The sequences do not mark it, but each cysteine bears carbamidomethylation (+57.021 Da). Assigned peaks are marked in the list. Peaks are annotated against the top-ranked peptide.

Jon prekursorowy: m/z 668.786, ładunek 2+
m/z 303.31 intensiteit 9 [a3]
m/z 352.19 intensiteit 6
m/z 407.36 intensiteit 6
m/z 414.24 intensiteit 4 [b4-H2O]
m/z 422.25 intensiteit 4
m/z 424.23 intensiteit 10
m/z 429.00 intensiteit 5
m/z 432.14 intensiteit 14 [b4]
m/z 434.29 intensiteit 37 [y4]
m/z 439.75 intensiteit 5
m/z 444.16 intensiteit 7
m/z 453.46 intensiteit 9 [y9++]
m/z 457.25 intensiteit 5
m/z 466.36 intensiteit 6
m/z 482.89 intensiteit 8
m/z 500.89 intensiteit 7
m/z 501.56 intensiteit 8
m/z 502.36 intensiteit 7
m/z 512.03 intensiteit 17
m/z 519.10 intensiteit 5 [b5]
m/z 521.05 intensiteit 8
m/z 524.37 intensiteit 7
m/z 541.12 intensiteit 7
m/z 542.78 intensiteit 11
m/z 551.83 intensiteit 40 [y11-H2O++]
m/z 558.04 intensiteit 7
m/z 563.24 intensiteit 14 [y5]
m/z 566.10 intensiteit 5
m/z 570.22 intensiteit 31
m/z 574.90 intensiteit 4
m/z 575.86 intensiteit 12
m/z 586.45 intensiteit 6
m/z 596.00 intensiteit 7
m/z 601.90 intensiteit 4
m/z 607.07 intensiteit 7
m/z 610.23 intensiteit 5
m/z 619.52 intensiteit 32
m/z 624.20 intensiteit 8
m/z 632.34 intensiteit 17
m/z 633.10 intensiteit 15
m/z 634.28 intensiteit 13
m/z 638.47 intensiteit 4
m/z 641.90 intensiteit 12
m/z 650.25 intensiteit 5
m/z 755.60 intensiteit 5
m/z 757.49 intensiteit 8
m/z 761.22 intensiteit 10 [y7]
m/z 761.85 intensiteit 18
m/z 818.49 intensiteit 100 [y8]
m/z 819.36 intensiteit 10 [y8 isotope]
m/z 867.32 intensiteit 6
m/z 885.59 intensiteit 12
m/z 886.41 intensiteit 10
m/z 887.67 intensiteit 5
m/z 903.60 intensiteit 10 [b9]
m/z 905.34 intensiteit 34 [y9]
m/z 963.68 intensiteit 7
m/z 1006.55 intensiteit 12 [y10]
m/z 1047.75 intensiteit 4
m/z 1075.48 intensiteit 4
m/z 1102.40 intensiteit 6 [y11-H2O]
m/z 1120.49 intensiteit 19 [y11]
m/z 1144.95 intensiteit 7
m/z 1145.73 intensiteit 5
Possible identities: {"SENTSGPTEGSDR": "near certain"}
Modifications: none
Molecular formula: C50H81N17O26
Calculated mass: 1335.5539 Da
Matched intensity: 44%
Precursor neutral mass: 1335.557 Da

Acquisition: Sample organism: Bos taurus. The protease here was trypsin. The fragmentation method was CID, and the measurements were made on LTQ Orbitrap. Fragment m/z values are accurate only to about 0.5.